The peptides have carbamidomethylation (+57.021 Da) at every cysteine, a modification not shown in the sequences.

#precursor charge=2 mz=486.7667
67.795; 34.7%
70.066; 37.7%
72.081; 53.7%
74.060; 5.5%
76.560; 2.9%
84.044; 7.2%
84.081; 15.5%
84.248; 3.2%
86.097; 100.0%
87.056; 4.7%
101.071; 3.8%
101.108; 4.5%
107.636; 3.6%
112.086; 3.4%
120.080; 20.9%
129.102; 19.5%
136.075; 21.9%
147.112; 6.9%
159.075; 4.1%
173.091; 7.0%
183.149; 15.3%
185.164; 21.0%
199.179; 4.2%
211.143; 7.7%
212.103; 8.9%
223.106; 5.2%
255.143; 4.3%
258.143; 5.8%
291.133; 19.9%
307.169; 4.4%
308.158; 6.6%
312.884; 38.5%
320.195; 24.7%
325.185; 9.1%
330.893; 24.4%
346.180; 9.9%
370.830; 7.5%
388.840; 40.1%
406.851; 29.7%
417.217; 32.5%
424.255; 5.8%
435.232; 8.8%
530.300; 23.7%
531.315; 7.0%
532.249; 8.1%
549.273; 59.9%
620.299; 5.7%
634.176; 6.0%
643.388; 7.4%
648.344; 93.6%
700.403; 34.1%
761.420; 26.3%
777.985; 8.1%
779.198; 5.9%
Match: NPIVNYPR 0.95
Theoretical neutral mass: 971.5189 Da | Precursor error: -0.0 ppm | Share of listed intensity explained: 49% | Bond coverage: 4 of 7 | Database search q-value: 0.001
Peaks accounted for:
67.795; 34.7% "?"
70.066; 37.7% "imm P"
72.081; 53.7% "imm V"
74.060; 5.5% "?"
76.560; 2.9% "?"
84.044; 7.2% "?"
84.081; 15.5% "?"
84.248; 3.2% "?"
86.097; 100.0% "imm L/I"
87.056; 4.7% "a1"
101.071; 3.8% "?"
101.108; 4.5% "?"
107.636; 3.6% "?"
112.086; 3.4% "imm R-NH3"
120.080; 20.9% "?"
129.102; 19.5% "?"
136.075; 21.9% "imm Y"
147.112; 6.9% "?"
159.075; 4.1% "?"
173.091; 7.0% "?"
183.149; 15.3% "internal-PI-CO"
185.164; 21.0% "?"
199.179; 4.2% "?"
211.143; 7.7% "internal-PI"
212.103; 8.9% "b2"
223.106; 5.2% "?"
255.143; 4.3% "y2-NH3"
258.143; 5.8% "?"
291.133; 19.9% "?"
307.169; 4.4% "b3-H2O"
308.158; 6.6% "b3-NH3"
312.884; 38.5% "?"
320.195; 24.7% "?"
325.185; 9.1% "b3"
330.893; 24.4% "?"
346.180; 9.9% "?"
370.830; 7.5% "?"
388.840; 40.1% "?"
406.851; 29.7% "?"
417.217; 32.5% "?"
424.255; 5.8% "b4"
435.232; 8.8% "y3"
530.300; 23.7% "?"
531.315; 7.0% "?"
532.249; 8.1% "y4-NH3"
549.273; 59.9% "y4"
620.299; 5.7% "?"
634.176; 6.0% "?"
643.388; 7.4% "?"
648.344; 93.6% "y5"
700.403; 34.1% "?"
761.420; 26.3% "y6"
777.985; 8.1% "?"
779.198; 5.9% "?"

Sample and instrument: Species: Paramecium tetraurelia. For digestion, trypsin was used. MS instrument: timsTOF Pro 2.